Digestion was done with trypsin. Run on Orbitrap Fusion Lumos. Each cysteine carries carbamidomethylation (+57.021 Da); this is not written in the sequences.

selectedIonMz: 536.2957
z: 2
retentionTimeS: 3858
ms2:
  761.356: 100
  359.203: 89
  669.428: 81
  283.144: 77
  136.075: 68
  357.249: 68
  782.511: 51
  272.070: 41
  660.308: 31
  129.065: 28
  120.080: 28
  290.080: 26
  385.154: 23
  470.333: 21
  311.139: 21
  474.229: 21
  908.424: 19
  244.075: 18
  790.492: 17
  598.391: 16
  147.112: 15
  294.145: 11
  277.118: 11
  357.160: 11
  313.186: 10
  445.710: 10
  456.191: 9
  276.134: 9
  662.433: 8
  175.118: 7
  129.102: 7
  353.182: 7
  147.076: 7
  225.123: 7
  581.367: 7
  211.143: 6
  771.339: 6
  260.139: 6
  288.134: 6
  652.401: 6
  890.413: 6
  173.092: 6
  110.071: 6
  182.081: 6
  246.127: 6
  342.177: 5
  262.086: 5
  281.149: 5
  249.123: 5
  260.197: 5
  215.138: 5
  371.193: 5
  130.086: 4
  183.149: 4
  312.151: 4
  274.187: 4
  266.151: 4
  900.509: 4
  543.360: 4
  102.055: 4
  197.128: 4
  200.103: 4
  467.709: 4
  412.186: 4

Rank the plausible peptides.
ECIAQLPLK
Conf.: 99%
Alternatives: -

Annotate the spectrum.
102.055 -> a1 | 129.102 -> y1-H2O | 130.086 -> y1-NH3 | 147.112 -> y1 | 260.197 -> y2 | 262.086 -> a2 | 272.070 -> b2-H2O | 290.080 -> b2 | 313.186 -> int IAQ | 357.249 -> y3 | 385.154 -> b3-H2O | 456.191 -> b4-H2O | 470.333 -> y4 | 581.367 -> y5-NH3 | 598.391 -> y5 | 652.401 -> y6-NH3 | 669.428 -> y6 | 782.511 -> y7
Further peaks fit a co-eluting peptide: YFTWDPSR [z=2] - 175.118 -> y1 | 311.139 -> b2 | 359.203 -> y3 | 412.186 -> b3 | 474.229 -> y4 | 660.308 -> y5 | 761.356 -> y6 | 908.424 -> y7